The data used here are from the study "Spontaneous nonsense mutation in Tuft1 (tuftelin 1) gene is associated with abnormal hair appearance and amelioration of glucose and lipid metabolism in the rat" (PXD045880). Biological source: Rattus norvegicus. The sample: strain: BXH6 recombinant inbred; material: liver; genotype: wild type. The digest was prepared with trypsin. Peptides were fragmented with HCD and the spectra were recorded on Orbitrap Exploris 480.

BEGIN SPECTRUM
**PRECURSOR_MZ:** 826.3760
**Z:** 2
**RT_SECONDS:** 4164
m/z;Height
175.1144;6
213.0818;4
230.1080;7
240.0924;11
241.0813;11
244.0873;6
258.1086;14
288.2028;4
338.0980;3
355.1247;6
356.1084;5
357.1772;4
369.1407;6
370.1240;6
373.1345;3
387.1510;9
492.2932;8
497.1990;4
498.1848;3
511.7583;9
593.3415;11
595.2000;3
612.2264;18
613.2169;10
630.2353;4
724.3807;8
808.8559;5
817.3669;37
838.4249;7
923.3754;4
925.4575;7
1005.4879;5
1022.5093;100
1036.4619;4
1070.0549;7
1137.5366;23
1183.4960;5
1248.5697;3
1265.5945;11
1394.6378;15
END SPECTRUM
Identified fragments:
- 288.2028: y2
- 492.2932: y4
- 593.3415: y5
- 724.3807: y6
- 838.4249: y7
- 925.4575: y8
- 1022.5093: y9
- 511.7583: y9(2+)
- 1137.5366: y10
- 1265.5945: y11
- 1394.6378: y12
- 258.1086: b2
- 387.1510: b3
- 630.2353: b5
- 1005.4879: y9-NH3
- 1248.5697: y11-NH3
- 241.0813: b2-NH3
- 369.1407: b3-H2O
- 370.1240: b3-NH3
- 497.1990: b4-H2O
- 498.1848: b4-NH3
- 612.2264: b5-H2O
- 817.3669: parent-H2O(2+)
- 355.1247: int(EQD-H2O)
- 373.1345: int(EQD)
Candidate: QEEQDPSNMTGFLR (99%)
Modifications: none
Precursor mass error: +4.0 ppm
Bonds covered: 10 of 13
Protein: Solute carrier organic anion transporter family member 1B2 (Slco1b2, Q9QZX8)
Position in protein: 311-324
Protein's organism: Rattus norvegicus